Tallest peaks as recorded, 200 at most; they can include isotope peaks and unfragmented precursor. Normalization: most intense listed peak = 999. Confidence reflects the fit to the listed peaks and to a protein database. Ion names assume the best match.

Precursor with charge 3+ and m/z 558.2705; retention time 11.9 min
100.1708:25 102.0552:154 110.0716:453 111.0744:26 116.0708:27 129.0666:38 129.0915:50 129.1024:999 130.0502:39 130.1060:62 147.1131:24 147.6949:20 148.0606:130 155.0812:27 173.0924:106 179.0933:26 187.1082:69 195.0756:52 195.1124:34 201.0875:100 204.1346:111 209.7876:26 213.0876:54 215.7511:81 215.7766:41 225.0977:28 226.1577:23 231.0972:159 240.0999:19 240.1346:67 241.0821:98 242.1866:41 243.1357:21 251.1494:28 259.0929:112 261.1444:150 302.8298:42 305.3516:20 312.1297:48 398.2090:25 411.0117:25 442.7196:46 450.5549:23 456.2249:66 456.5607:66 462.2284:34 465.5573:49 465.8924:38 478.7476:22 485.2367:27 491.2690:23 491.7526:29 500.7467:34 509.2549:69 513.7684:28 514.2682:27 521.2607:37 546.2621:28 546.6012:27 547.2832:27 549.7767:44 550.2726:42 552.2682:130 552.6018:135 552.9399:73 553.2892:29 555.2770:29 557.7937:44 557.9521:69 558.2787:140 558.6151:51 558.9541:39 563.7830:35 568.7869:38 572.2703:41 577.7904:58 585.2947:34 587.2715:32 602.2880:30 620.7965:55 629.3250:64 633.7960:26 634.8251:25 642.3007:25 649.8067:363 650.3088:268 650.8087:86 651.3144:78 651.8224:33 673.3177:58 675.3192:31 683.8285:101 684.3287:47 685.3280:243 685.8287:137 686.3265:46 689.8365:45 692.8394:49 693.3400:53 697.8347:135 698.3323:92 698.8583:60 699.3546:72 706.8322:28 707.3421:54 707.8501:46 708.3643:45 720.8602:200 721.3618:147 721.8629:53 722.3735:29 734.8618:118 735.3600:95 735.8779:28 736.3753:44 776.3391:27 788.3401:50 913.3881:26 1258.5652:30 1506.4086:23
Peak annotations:
148.0606  y1
261.1444  y2
398.2090  y3
485.2367  y4
572.2703  y5
673.3177  y6
788.3401  y7
587.2715  y10++
259.0929  b2
500.7467  b8++
706.8322  b12++
130.0502  y1-H2O
243.1357  y2-H2O
698.8583  y12-H2O++
699.3546  y12-NH3++
241.0821  b2-H2O
491.7526  b8-H2O++
1258.5652  b11-NH3
697.8347  b12-H2O++
102.0552  a1
231.0972  a2
552.2682  p-H2O+++
312.1297  int(SSH)
110.0716  immonium H
111.0744  immonium H isotope
552.6018  p-H2O+++ isotope
552.9399  p-H2O+++ 2nd isotope
698.3323  b12-H2O++ isotope
Possible identities:
- EELKKEQDTSSHLE (good)
Modifications: none
Elemental formula: C69H113N19O29
Calculated mass: 1671.7952 Da
Share of listed intensity explained: 28%
Backbone bonds with an ion: 9 of 13
Measured neutral mass: 1671.790 Da
Stretches of unproven order: L3-K4, K5-Q7

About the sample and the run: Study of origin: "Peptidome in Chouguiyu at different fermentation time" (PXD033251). Biological source: Siniperca chuatsi. Recorded for this sample: material: fermented fish (Chouguiyu); treatment: spontaneous fermentation; time: 8 days fermentation; extract: peptide extract (0.01 M HCl, ethanol deproteinised). Undigested sample; no protease applied. MS/MS on Q Exactive HF, fragmentation by HCD.